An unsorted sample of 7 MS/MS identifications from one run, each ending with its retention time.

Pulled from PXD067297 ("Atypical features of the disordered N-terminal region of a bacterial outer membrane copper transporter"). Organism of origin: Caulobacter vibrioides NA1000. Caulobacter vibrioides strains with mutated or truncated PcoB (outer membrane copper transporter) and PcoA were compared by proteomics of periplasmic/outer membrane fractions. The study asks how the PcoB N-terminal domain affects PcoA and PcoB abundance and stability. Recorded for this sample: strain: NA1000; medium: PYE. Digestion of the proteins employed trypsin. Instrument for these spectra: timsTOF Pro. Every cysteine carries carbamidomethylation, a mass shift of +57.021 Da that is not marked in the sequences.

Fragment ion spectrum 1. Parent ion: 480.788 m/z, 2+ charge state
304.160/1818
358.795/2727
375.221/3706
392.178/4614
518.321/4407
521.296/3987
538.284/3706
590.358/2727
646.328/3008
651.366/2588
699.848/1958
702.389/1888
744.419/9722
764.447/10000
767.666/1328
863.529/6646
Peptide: PVLLYDLK [firm]
Fragment matches: 764.447 [y6], 392.178 [internal LYD], 375.221 [y3], 538.284 [y4], 651.366 [y5]
Eluted at 39.6 min

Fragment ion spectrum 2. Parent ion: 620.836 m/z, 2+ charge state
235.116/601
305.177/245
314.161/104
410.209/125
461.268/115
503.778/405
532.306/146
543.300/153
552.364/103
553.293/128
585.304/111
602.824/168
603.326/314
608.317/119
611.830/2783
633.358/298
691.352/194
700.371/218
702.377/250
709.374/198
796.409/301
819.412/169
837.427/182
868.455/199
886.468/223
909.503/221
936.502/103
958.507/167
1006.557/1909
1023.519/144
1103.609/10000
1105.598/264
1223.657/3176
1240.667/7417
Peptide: HPPLYTAGVSAK [firm]
Fragment matches: 1103.609 [y11], 1240.667 [parent], 611.830 [parent-H2O 2+], 1006.557 [y10], 235.116 [b2], 503.778 [y10 2+], 796.409 [y8], 633.358 [y7], 305.177 [y3], 909.503 [y9], 709.374 [b6], 691.352 [b6-H2O], 837.427 [b8], 819.412 [b8-H2O], 543.300 [y11-H2O 2+], 532.306 [y6], 1023.519 [b10], 410.209 [b8-H2O 2+], 608.317 [b5], 461.268 [y5], 314.161 [b3-H2O], 936.502 [b9]
Eluted at 21.6 min

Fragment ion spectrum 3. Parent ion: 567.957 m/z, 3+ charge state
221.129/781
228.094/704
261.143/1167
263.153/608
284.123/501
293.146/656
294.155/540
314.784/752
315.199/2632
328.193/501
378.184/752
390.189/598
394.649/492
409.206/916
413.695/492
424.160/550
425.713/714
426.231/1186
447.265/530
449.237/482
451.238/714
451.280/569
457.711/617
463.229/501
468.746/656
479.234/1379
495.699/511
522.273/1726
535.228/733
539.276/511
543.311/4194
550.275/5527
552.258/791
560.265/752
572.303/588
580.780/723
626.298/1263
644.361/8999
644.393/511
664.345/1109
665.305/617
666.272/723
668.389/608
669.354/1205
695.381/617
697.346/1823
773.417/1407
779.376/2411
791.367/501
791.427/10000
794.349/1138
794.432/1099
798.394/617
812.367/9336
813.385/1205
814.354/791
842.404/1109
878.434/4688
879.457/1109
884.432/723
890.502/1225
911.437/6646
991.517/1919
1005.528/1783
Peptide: GHVGGAAFDVFTVEPAK [firm]
Fragment matches: 791.427 [y7], 812.367 [b9], 644.361 [y6], 911.437 [b10], 550.275 [b7], 543.311 [y5], 315.199 [y3], 697.346 [b8], 1005.528 [y9], 773.417 [y7-H2O], 479.234 [b6], 890.502 [y8], 426.231 [y4-H2O], 794.349 [b9-H2O], 451.238 [a6], 263.153 [y5-H2O 2+], 390.189 [b5-H2O], 294.155 [b3]
Eluted at 39.2 min

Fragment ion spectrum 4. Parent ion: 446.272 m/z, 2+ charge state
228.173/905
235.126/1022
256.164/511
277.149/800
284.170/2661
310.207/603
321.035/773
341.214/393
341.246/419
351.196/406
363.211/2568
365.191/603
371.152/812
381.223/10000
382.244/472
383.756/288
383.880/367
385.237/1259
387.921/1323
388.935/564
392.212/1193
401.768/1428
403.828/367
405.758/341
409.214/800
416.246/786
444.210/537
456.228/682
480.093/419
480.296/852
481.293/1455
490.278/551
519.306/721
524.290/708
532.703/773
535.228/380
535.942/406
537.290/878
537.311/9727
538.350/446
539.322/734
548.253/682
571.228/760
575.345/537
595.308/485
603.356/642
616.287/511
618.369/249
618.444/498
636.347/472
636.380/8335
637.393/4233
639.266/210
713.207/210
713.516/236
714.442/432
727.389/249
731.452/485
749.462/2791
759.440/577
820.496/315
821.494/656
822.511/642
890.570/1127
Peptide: AALVGVPHK [firm]
Fragment matches: 381.223 [y3], 537.311 [y5], 636.380 [y6], 749.462 [y7], 284.170 [y2], 363.211 [y3-H2O], 228.173 [a3], 256.164 [b3], 341.214 [internal ALVG], 820.496 [y8]
Eluted at 20.8 min

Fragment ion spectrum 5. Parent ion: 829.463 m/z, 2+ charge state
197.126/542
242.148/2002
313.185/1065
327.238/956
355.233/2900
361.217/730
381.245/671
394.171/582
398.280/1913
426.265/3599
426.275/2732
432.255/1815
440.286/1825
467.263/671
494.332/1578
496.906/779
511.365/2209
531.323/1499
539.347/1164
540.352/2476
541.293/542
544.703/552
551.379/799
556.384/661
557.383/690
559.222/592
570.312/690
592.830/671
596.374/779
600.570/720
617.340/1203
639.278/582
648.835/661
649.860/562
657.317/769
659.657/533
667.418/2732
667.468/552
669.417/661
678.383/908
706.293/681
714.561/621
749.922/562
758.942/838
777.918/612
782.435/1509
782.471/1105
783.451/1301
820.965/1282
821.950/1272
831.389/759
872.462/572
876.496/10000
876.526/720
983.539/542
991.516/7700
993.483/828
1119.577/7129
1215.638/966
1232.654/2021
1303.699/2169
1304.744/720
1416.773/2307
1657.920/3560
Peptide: AAVLALQDPTFVASVR [firm]
Fragment matches: 876.496 [y8], 991.516 [y9], 1119.577 [y10], 1657.920 [parent], 355.233 [b4], 426.275 [b5], 667.418 [b7], 1416.773 [y13], 1303.699 [y12], 1232.654 [y11], 242.148 [b3], 432.255 [y4], 782.435 [b8], 531.323 [y5], 820.965 [parent-NH3 2+], 539.347 [b6], 313.185 [internal ALQ], 1215.638 [y11-NH3], 327.238 [a4], 678.383 [y6], 361.217 [y3], 749.922 [y14-NH3 2+]
Eluted at 47.5 min

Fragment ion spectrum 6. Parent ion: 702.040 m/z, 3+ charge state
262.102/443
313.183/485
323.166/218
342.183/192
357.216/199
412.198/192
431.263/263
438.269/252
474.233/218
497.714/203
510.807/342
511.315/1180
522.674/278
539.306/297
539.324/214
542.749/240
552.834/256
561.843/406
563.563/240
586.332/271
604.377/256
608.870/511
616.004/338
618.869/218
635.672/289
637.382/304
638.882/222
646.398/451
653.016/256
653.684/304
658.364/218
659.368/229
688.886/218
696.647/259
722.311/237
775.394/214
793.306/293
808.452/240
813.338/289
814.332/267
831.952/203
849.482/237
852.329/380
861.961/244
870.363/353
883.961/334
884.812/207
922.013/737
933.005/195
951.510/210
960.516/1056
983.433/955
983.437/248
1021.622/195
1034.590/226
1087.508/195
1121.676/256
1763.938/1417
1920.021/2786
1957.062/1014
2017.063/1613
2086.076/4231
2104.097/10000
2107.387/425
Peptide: SPGVTVRPIITLGGEHEVNE [firm]
Fragment matches: 2104.097 [parent], 1920.021 [y18], 2017.063 [y19], 1763.938 [y16], 960.516 [y18 2+], 1957.062 [b19], 922.013 [b18 2+], 608.870 [b12-H2O 2+], 646.398 [b13 2+], 262.102 [y2], 870.363 [y8], 510.807 [b10 2+], 637.382 [b13-H2O 2+], 813.338 [y7], 552.834 [b11-NH3 2+], 1121.676 [b11], 983.437 [y9], 542.749 [y10 2+], 323.166 [b4-H2O], 951.510 [y18-H2O 2+], 831.952 [y15 2+], 357.216 [internal GVTV]
Eluted at 37.1 min

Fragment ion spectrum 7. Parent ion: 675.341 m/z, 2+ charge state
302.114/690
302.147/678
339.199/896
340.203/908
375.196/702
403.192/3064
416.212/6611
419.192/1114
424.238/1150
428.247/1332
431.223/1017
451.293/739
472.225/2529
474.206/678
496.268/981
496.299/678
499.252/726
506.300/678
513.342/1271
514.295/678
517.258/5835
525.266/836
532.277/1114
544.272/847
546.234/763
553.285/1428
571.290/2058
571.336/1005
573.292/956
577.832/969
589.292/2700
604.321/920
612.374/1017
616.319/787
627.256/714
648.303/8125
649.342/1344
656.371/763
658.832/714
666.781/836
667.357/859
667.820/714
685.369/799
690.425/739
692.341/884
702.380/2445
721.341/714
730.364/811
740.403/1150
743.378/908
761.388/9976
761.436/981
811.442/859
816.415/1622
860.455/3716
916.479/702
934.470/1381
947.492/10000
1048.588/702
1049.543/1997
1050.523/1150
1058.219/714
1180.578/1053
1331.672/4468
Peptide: GLMTSVLMTPDGK [firm]
Fragment matches: 947.492 [y9], 761.388 [y7], 648.303 [y6], 416.212 [y4], 517.258 [y5], 860.455 [y8], 589.292 [b6], 472.225 [b5-H2O], 702.380 [b7], 571.290 [b6-H2O], 934.470 [b9], 419.192 [internal MTSV], 743.378 [y7-H2O], 499.252 [y5-H2O], 916.479 [b9-H2O]
Eluted at 41.0 min